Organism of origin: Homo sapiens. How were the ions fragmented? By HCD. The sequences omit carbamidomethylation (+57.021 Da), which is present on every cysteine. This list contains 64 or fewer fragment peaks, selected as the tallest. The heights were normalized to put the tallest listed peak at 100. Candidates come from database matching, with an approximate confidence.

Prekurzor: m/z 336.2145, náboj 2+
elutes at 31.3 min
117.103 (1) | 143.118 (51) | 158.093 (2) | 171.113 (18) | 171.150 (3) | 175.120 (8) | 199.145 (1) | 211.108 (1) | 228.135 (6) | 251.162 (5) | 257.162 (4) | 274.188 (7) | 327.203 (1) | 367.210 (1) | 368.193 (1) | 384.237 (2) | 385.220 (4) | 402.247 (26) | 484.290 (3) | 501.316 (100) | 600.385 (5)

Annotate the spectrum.
175.12 = y1; 274.19 = y2; 402.25 = y3; 501.32 = y4; 251.16 = y4++; 600.39 = y5; 171.11 = b2; 158.09 = y1-NH3; 257.16 = y2-NH3; 384.24 = y3-H2O; 385.22 = y3-NH3; 484.29 = y4-NH3; 143.12 = a2; 171.15 = int(VV-CO); 199.15 = int(VV); 228.14 = int(VQ); 327.20 = int(VVQ)

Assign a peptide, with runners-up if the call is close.
* AVVQVR [very strong]